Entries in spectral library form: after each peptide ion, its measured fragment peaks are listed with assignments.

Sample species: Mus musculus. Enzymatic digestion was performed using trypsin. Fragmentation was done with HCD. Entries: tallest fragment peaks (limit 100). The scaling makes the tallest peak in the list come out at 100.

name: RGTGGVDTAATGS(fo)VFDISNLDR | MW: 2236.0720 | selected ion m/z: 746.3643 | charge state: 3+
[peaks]
159.091|11
169.133|11
171.112|12
173.092|13 "int TA"
175.119|51 "y1"
183.149|15
185.165|12
187.107|11 "int VD-CO"
187.144|18
197.129|11
199.107|11
200.104|21
201.123|16 "int IS"
202.107|14
215.102|11 "int VD"
215.139|12
226.118|12
227.102|12
228.098|15
228.133|11 "int NL"
242.150|12
244.164|13
290.145|11 "y2"
299.172|13
356.145|19
363.681|14 "b8-H2O++"
371.155|12
372.685|15 "b8++"
381.220|11
399.197|40 "b9-H2O++"
408.205|12 "b9++"
485.236|17 "b11-H2O++"
494.245|21 "b11++"
513.751|11 "b12-H2O++"
517.273|24 "y4"
528.286|16 "b6"
548.263|21
557.266|14
571.262|14 "b13-H2O++"
604.304|81 "y5"
607.311|28
609.298|12
631.343|20
632.328|14
643.317|36 "b7"
645.303|14
653.322|13
668.317|14
689.352|13
707.353|30
717.392|55 "y6"
724.385|13
725.380|16
726.358|24 "b8-H2O"
728.381|22
729.355|14
737.365|13
740.365|13 "parent-H2O+++"
742.398|14
744.363|30 "b8"
766.388|13
779.400|13
787.413|27
792.391|13
815.399|65 "b9"
820.422|15
822.422|13
832.417|83 "y7"
858.436|17 "a10"
871.941|11
886.438|67 "b10"
906.449|11
910.426|17
915.459|33
922.480|15
943.484|16
969.467|14 "b11-H2O"
979.487|100 "y8"
987.474|16 "b11"
991.512|14
1019.533|24
1020.511|17
1022.516|14
1023.501|15
1028.557|13
1052.612|19
1058.533|15
1065.536|15
1078.542|16 "y9"
1080.532|29
1081.521|14
1097.524|13
1113.528|51
1193.587|22 "y10"
1194.574|14
1230.595|12
1250.600|42 "y11"
1258.606|22 "b14"
1351.635|17 "y12"
1352.634|18 "y12 isotope"
Confidence: highly likely, 85%